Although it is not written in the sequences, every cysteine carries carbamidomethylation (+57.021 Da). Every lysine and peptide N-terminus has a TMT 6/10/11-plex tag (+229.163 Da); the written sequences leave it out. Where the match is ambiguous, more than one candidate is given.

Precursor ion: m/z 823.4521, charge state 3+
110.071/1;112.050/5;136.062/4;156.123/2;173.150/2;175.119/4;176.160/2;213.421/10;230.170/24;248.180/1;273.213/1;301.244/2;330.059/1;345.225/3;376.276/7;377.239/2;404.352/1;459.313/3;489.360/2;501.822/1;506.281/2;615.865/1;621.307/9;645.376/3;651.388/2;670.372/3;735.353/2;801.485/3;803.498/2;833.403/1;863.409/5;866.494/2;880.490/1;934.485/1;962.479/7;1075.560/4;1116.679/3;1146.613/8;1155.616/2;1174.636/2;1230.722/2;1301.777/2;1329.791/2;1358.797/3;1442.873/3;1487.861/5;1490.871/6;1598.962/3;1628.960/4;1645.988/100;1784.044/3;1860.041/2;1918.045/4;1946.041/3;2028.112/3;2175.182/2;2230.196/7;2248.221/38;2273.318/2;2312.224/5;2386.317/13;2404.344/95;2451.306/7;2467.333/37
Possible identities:
* FEDNAGVIVNNKGEM(ox)K - 90%
Elemental formula: C99[13C]12H181N24[15N]3O33S | Explained intensity: 20% | Protein's organism: Homo sapiens | Neutral mass: 2467.334 Da
Peak annotations: 230.170 tag ion | 376.276 y(1) | 377.239 b(1) | 459.313 y(2)-CH4SO | 506.281 b(2) | 621.307 b(3) | 645.376 y(4)-CH4SO | 735.353 b(4) | 863.409 b(6) | 880.490 b(12)^2 | 934.485 a(7) | 962.479 b(7) | 1075.560 b(8) | 1116.679 y(6)-CH4SO | 1174.636 b(9) | 1230.722 y(7)-CH4SO | 1329.791 y(8)-CH4SO | 1442.873 y(9)-CH4SO | 1598.962 y(11)-CH4SO | 1784.044 y(13)-CH4SO | 1918.045 a(14) | 1946.041 b(14) | 2028.112 y(15)-CH4SO

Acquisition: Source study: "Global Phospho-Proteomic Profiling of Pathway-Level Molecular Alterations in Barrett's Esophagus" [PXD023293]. Organism: Homo sapiens. Recorded for this sample: material: esophageal biopsy; multiplexed: Barrett's esophagus, paired adjacent normal and non-Barrett's control biopsies. enzyme=trypsin. Spectra were acquired on Q Exactive HF-X. The peak lists were processed by MaxQuant, which moves fragments of known charge to their 1+ m/z.